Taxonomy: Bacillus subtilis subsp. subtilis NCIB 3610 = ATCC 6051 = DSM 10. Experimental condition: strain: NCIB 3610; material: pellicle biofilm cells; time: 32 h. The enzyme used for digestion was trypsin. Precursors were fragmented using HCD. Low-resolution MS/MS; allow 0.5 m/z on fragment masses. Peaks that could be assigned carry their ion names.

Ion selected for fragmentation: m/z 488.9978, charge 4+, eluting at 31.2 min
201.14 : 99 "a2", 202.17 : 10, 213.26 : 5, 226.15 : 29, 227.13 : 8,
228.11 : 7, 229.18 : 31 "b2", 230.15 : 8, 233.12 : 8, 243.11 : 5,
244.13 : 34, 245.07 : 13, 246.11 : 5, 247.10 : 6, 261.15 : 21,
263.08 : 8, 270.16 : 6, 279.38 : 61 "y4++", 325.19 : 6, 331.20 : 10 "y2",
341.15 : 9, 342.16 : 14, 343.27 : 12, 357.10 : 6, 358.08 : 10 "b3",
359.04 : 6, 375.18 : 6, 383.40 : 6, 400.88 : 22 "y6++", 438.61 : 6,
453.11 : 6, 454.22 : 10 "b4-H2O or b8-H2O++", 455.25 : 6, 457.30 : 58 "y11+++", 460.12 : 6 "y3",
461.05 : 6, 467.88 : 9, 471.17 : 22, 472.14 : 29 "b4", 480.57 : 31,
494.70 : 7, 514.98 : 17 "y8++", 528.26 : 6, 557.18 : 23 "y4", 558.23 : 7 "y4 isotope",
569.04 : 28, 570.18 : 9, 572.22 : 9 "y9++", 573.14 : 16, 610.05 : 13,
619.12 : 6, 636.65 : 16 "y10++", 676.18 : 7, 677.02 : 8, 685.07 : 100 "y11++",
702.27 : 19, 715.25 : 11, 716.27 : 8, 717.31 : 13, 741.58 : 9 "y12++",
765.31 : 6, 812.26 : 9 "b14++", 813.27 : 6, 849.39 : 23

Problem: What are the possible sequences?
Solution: DIENLPQDIDKDPERR
Posterior probability: 99%

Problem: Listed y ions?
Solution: y2, y3, y4, y6, y8, y9, y10, y11 and y12.

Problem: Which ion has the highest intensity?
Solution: The peak at m/z 685.07 is y11++: the last 11 residues (PQDIDKDPERR), charge 2+.

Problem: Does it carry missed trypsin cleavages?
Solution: missed=2; after K11 and R15.

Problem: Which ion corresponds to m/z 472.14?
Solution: m/z 472.14 represents b4, namely the first 4 residues (DIEN), charge 1+.